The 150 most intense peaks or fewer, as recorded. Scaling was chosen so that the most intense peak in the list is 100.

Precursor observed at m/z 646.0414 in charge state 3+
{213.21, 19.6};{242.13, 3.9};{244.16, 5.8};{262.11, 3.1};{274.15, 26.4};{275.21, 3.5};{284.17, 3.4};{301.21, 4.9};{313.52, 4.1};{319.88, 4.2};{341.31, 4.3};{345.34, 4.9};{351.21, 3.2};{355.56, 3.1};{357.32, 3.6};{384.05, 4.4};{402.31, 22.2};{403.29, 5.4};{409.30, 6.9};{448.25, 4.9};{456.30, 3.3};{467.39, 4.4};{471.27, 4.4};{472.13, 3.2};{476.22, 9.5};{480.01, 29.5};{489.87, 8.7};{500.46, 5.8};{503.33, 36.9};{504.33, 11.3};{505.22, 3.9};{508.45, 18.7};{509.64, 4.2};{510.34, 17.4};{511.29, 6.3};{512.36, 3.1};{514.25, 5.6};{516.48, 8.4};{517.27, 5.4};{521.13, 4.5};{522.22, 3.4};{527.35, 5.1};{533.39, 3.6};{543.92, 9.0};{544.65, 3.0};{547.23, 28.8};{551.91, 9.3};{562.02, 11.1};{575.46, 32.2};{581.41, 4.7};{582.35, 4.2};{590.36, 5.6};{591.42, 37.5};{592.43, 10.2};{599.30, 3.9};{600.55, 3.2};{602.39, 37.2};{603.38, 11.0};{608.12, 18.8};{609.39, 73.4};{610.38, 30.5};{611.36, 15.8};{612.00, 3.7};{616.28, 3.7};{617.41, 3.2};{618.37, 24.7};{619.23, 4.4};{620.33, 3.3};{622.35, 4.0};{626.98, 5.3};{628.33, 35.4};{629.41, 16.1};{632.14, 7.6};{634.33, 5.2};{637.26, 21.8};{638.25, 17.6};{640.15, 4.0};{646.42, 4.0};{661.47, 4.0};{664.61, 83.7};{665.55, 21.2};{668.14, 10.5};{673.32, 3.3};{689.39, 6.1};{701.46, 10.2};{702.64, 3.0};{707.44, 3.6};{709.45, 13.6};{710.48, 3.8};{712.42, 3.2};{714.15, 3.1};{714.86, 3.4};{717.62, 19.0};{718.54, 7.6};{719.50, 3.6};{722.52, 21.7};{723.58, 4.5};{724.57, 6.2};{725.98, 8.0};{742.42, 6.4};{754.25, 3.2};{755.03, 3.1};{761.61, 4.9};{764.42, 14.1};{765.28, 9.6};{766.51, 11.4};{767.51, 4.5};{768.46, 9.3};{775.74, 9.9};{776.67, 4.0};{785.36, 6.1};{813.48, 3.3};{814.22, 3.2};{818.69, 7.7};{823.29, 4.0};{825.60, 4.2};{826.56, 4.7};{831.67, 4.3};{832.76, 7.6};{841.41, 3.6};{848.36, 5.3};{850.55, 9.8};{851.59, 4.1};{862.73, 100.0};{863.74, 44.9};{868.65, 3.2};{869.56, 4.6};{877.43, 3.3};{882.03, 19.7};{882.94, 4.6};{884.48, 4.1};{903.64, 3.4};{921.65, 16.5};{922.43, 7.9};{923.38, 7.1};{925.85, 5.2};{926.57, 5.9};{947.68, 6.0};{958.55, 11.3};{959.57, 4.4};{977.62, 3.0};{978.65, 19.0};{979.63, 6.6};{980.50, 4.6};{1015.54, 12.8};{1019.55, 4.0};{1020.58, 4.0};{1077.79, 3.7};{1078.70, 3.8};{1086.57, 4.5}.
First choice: IVPVTVIQAGPC[Carbamidomethyl]VVTQVR [0.99]
Molecular formula: C86H150N24O24S
Precursor mass error: +2.5 ppm
Bonds covered: 13 of 17
Order not shown by the fragments: I1-V2, P3-V4, P11-C12, V17-R18
What each peak is: b2 at 213.21; y2 at 274.15; y3 at 402.31; y3 isotope at 403.29; b4 at 409.30; y8++ at 480.01; b10++ at 489.87; y4 at 503.33; y4 isotope at 504.33; y9++ at 508.45; b5 at 510.34; b5 isotope at 511.29; y10++ at 543.92; b6-H2O at 591.42; b6-H2O isotope at 592.43; y5 at 602.39; y5 isotope at 603.38; y11++ at 608.12; b6 at 609.39; b6 isotope at 610.38; b12++ at 618.37; y12++ at 664.61; b13++ at 668.14; y6 at 701.46; y6 isotope at 702.64; b14++ at 717.62; b7 at 722.52; b7 isotope at 723.58; y14++ at 764.42; b8 at 850.55; b8 isotope at 851.59; y16++ at 862.73; b9 at 921.65; y8 at 958.55; y8 isotope at 959.57; b10 at 978.65; b10 isotope at 979.63; y9 at 1015.54; y10 at 1086.57

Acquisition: Species: Cutibacterium granulosum DSM 20700. Proteolysis was carried out with trypsin. Fragmentation: CID; instrument: Orbitrap Fusion Lumos. MS2 resolution: low (0.5 m/z tolerance).